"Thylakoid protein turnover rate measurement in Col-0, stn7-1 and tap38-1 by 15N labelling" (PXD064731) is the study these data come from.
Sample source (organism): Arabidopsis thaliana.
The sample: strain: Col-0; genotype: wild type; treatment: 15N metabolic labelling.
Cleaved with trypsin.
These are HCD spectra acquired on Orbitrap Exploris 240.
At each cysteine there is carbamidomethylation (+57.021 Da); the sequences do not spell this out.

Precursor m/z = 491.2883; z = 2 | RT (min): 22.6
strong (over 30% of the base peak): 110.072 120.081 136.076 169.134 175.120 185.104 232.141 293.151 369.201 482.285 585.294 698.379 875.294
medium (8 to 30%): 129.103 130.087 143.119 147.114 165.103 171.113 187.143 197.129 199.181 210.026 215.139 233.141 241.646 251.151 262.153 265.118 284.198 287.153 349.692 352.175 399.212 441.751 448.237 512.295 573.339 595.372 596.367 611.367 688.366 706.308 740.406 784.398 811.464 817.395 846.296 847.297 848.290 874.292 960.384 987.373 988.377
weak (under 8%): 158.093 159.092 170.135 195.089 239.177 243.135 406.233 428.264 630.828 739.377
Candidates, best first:
* VAIIHAMAR: confident, 99%
Error: +3.1 ppm
Measured neutral mass: 980.562 Da
Assigned peaks: 110.072 = imm(H), 143.119 = a2, 158.093 = y1-17, 171.113 = b2, 175.120 = y1, 284.198 = b3, 293.151 = y5(2+), 349.692 = y6(2+), 406.233 = y7(2+), 441.751 = y8(2+), 448.237 = y4, 482.285 = precursor-18(2+), 585.294 = y5, 698.379 = y6, 811.464 = y7